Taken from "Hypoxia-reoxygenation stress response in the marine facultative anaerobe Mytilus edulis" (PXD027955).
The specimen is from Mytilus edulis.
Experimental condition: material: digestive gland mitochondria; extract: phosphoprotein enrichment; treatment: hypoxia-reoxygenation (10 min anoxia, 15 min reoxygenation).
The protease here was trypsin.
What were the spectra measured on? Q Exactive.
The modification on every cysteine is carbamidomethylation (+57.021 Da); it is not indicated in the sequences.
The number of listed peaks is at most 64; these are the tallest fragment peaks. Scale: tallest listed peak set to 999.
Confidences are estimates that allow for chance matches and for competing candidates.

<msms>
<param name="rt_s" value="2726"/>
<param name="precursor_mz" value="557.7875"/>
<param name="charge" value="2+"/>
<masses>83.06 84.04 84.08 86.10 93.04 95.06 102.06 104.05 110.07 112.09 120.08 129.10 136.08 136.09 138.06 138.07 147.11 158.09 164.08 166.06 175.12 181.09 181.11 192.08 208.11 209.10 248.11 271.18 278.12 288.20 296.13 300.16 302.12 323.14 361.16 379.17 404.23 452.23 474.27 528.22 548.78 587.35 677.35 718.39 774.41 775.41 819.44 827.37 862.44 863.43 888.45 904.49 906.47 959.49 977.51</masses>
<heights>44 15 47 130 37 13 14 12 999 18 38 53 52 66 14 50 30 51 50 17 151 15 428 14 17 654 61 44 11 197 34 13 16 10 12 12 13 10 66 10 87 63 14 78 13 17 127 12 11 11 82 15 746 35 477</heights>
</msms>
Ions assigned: 110.07 = imm(H); 906.47 = y8; 209.10 = b2; 977.51 = y9; 181.11 = a2; 288.20 = y2; 175.12 = y1; 86.10 = imm(L/I); 819.44 = y7; 548.78 = p-H2O^2; 888.45 = y8-H2O; 718.39 = y6; 474.27 = y4; 587.35 = y5; 158.09 = y1-NH3; 271.18 = y2-NH3; 959.49 = y9-H2O; 296.13 = b3; 112.09 = imm(R-NH3); 84.04 = imm(E-H2O); 102.06 = imm(E); 300.16 = int LGE; 379.17 = b4-H2O; 827.37 = b8; 104.05 = imm(M); 278.12 = b3-H2O; 528.22 = b5
Proposed peptides:
1. HASTMLGELR (prob. 99%)
Molecular formula: C46H79N15O15S
Error: +0.3 ppm
Cleavages seen: 8 of 9
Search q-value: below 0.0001
Protein match: Vacuolar protein sorting-associated protein 35 (MEDL_10912, A0A8S3QNE7)
Protein's organism: Mytilus edulis
Order taken from the database: G7-E8